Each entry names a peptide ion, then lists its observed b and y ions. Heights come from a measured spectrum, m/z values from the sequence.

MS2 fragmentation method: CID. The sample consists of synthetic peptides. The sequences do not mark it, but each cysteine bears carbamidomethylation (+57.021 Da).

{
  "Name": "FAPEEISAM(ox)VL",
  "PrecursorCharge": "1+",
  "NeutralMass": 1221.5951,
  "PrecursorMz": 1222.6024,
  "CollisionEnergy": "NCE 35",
  "mz": [1091.5078, 1004.4969, 992.4393, 687.3348, 845.4039, 774.3668, 536.2748, 574.2507, 649.3589, 778.4015],
  "intensity": [100, 52, 33, 15, 15, 9, 2, 2, 2, 2],
  "label": ["b10", "y9", "b9", "b6", "b8", "b7", "y5", "b5", "y6", "y7"]
}

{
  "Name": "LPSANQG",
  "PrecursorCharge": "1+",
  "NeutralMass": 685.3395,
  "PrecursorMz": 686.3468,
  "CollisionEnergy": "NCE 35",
  "mz": [611.3148, 483.2562, 573.2627, 318.1408, 369.2133, 476.2100, 389.1779, 298.1761, 211.1441, 204.0979],
  "intensity": [100, 72, 63, 16, 16, 8, 6, 5, 3, 2],
  "label": ["b6", "b5", "y6", "y3", "b4", "y5", "y4", "b3", "b2", "y2"]
}

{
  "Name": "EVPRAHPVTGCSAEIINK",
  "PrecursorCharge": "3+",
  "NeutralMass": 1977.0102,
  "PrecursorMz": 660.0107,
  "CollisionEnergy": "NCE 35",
  "mz": [644.8319, 690.3682, 1092.5354, 875.4568, 746.3541, 443.7483, 859.4382, 802.8961, 991.4877, 916.4596, 616.3665, 602.7982, 646.3142, 774.4356, 487.3239, 596.3055, 934.4662, 261.1557, 494.2722, 374.2398, 394.2141, 553.3093, 687.4036, 681.8328, 345.6877, 522.7829, 886.4894, 546.7713, 826.9305, 467.7368, 482.2722, 924.9911, 244.1656, 496.2475, 787.4210, 1191.6038, 1288.6566, 713.3614, 987.5370, 229.1183, 344.2054, 748.8799, 1044.5585],
  "intensity": [100, 86, 74, 51, 41, 39, 35, 29, 26, 21, 20, 18, 17, 17, 16, 11, 11, 10, 10, 9, 9, 9, 9, 8, 7, 7, 7, 5, 5, 4, 4, 4, 3, 3, 3, 3, 3, 2, 2, 1, 1, 1, 1],
  "label": ["y12^2", "b6", "y10", "y16^2", "b14^2", "b8^2", "b16^2", "b15^2", "y9", "b17^2", "y5", "b11^2", "b12^2", "y7", "y4", "y11^2", "y8", "y2", "b9^2", "y3", "b7^2", "b5", "y6", "b13^2", "b6^2", "b10^2", "b8", "y10^2", "y15^2", "y8^2", "b4", "y17^2", "y4^2", "y9^2", "b7", "y11", "y12", "y13^2", "b9", "b2", "y6^2", "y14^2", "b10"]
}

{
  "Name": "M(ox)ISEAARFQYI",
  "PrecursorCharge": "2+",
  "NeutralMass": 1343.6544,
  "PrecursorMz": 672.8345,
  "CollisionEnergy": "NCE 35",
  "mz": [607.2872, 1050.5037, 525.7555, 295.1652, 1084.5422, 775.3767, 726.3933, 599.3168, 797.4304, 922.4451, 570.2922, 868.4676, 261.1267, 619.2756, 997.5101, 548.2385, 348.1588, 542.7747, 423.2238, 477.2014, 1213.5670],
  "intensity": [100, 36, 21, 17, 17, 15, 9, 8, 8, 8, 7, 7, 5, 5, 5, 4, 3, 3, 2, 2, 2],
  "label": ["b10^2", "b9", "b9^2", "y2", "y9", "b7", "y5", "y10^2", "y6", "b8", "y4", "y7", "b2", "b6", "y8", "b5", "b3", "y9^2", "y3", "b4", "b10"]
}

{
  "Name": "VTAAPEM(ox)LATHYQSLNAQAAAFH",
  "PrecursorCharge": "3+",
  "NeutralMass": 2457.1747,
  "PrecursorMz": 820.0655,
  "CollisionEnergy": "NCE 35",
  "mz": [1058.4995, 1094.0181, 1129.5366, 715.3522, 1029.5112, 1043.0071, 829.3951, 343.1976, 871.9341, 907.9407, 1007.4886, 644.3151, 779.8735, 971.9700, 374.1823, 516.2565, 942.4792, 1180.0604, 445.2194, 716.3284, 758.8586, 1078.5256, 1152.0599, 660.8202, 945.4518, 1001.4972, 1009.9731, 1157.5698, 272.1605, 303.1452, 579.2885, 900.4495, 1320.6332, 1429.6780],
  "intensity": [100, 32, 25, 16, 12, 12, 10, 8, 7, 6, 6, 5, 5, 5, 4, 4, 4, 4, 3, 3, 3, 3, 3, 2, 2, 2, 2, 2, 1, 1, 1, 1, 1, 1],
  "label": ["y19^2", "y20^2", "y21^2", "y7", "y10", "b20^2", "y8", "b4", "y16^2", "b17^2", "b19^2", "y6", "y14^2", "b18^2", "y3", "y5", "y9", "y22^2", "y4", "b7", "b14^2", "b21^2", "b22^2", "y12^2", "y17^2", "b10", "y18^2", "y11", "b3", "y2", "y11^2", "b9", "y12", "b13"]
}

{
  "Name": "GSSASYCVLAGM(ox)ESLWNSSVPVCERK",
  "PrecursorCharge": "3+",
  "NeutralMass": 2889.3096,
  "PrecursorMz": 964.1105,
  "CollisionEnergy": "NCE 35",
  "mz": [947.9429, 1040.0035, 1169.5531, 983.4615, 1294.6007, 1251.0847, 788.4083, 1089.5377, 394.7078, 681.3351, 919.4322, 925.4084, 781.3932, 588.2955, 996.4455, 592.2872, 737.8772, 1329.5449, 531.2740, 812.3243, 845.9145, 887.4767, 553.2253, 1061.5408, 1373.6353, 1529.6610, 444.2420, 487.7580, 691.3556, 713.2559, 974.5088, 1200.5023, 1372.6093, 1715.7404, 390.1619, 1175.5837, 1416.5770],
  "intensity": [100, 65, 64, 62, 55, 51, 34, 34, 16, 12, 11, 10, 8, 7, 7, 6, 6, 6, 5, 4, 4, 4, 3, 3, 3, 3, 2, 2, 2, 2, 2, 2, 2, 2, 1, 1, 1],
  "label": ["y16^2", "y18^2", "y20^2", "y17^2", "y22^2", "y21^2", "y6", "y19^2", "y6^2", "y11^2", "y15^2", "b9", "y13^2", "y10^2", "b10", "y4", "y12^2", "b13", "y9^2", "b8", "y14^2", "y7", "b6", "y9", "y24^2", "b15", "y7^2", "y8^2", "y5", "b7", "y8", "b12", "b25^2", "b16", "b5", "y10", "b14"]
}

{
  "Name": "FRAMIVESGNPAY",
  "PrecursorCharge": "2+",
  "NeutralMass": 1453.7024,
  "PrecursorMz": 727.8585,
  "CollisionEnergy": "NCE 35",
  "mz": [637.3215, 1105.5459, 619.3384, 718.4069, 350.1711, 847.4495, 836.3785, 601.8030, 608.2675, 737.3101, 553.2766, 934.4815, 991.5030, 506.2544, 949.4625, 521.2354, 1273.6357, 464.2140, 375.2139, 654.3243, 1080.5031, 253.1183, 467.7444, 496.2551],
  "intensity": [100, 76, 51, 38, 35, 26, 21, 19, 13, 13, 10, 10, 7, 6, 6, 4, 4, 3, 2, 2, 2, 1, 1, 1],
  "label": ["b12^2", "b10", "b5", "b6", "y3", "b7", "y8", "b11^2", "y6", "y7", "b10^2", "b8", "b9", "b4", "y9", "y5", "b12", "y4", "b3", "y12^2", "y10", "y2", "b8^2", "b9^2"]
}

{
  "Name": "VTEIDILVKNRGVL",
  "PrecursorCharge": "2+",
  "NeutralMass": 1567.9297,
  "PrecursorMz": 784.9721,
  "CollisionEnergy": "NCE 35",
  "mz": [898.5833, 686.4308, 558.2770, 1126.6942, 1011.6673, 684.9141, 671.3610, 641.3799, 620.3928, 719.4248, 506.3373, 669.8906, 735.4379, 883.5135, 563.8508, 1239.7783, 443.2500, 444.2929, 330.1660, 1368.8209, 785.4992, 1125.6514, 449.7953, 231.1703, 393.2532, 1338.7739],
  "intensity": [100, 99, 84, 55, 53, 42, 30, 29, 28, 23, 19, 19, 17, 17, 12, 12, 10, 10, 8, 7, 6, 4, 3, 2, 2, 1],
  "label": ["y8", "y6", "b5", "y10", "y9", "y12^2", "b6", "b11^2", "y11^2", "b13^2", "y9^2", "b12^2", "y13^2", "b8", "y10^2", "y11", "b4", "y4", "b3", "y12", "y7", "b10", "y8^2", "y2", "y7^2", "b12"]
}

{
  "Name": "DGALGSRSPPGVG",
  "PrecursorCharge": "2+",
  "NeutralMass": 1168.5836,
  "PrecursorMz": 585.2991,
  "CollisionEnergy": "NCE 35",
  "mz": [547.7831, 813.4213, 426.2347, 744.3635, 657.3315, 498.2489, 513.2667, 463.7563, 244.0928, 329.1819, 357.1768, 756.3999, 841.4163, 669.3679, 469.7382, 499.2749, 527.7856, 501.2303, 995.4905, 414.1983, 926.5054, 173.0557, 372.6854, 421.2118, 997.5425],
  "intensity": [100, 27, 26, 25, 19, 16, 16, 15, 9, 9, 7, 7, 7, 6, 5, 5, 5, 4, 4, 3, 3, 2, 2, 1, 1],
  "label": ["b12^2", "y9", "y5", "b8", "b7", "b11^2", "y6", "y10^2", "b3", "y4", "b4", "y8", "b9", "y7", "b10^2", "y11^2", "y12^2", "b6", "b11", "b5", "y10", "b2", "b8^2", "b9^2", "y11"]
}

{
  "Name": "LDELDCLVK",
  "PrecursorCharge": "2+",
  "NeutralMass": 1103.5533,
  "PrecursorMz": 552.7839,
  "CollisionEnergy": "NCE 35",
  "mz": [876.4495, 634.3229, 747.4069, 229.1183, 958.4550, 358.1609, 471.2449, 519.2960, 991.4765, 586.2719, 859.3866, 246.1812, 359.2653, 438.7284, 496.2419, 746.3026],
  "intensity": [100, 78, 54, 43, 32, 28, 24, 24, 21, 15, 10, 9, 8, 5, 3, 2],
  "label": ["y7", "y5", "y6", "b2", "b8", "b3", "b4", "y4", "y8", "b5", "b7", "y2", "y3", "y7^2", "y8^2", "b6"]
}

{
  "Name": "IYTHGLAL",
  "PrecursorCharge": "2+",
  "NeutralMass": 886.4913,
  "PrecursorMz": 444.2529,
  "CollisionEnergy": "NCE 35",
  "mz": [756.4039, 611.3511, 685.3668, 203.1390, 774.4145, 378.2024, 277.1547, 132.1019, 387.7109, 373.2445, 515.2612, 510.3035, 572.2827, 343.1870, 316.2231],
  "intensity": [100, 83, 61, 34, 27, 25, 23, 17, 12, 6, 6, 3, 3, 2, 1],
  "label": ["b7", "y6", "b6", "y2", "y7", "b3", "b2", "y1", "y7^2", "y4", "b4", "y5", "b5", "b6^2", "y3"]
}

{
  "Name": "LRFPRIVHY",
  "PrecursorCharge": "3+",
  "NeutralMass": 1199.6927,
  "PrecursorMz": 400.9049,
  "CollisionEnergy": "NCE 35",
  "mz": [510.3167, 441.7873, 182.0812, 335.7110, 392.2531, 466.2610, 319.1401],
  "intensity": [100, 22, 11, 3, 3, 2, 1],
  "label": ["b8^2", "b7^2", "y1", "b5^2", "b6^2", "y7^2", "y2"]
}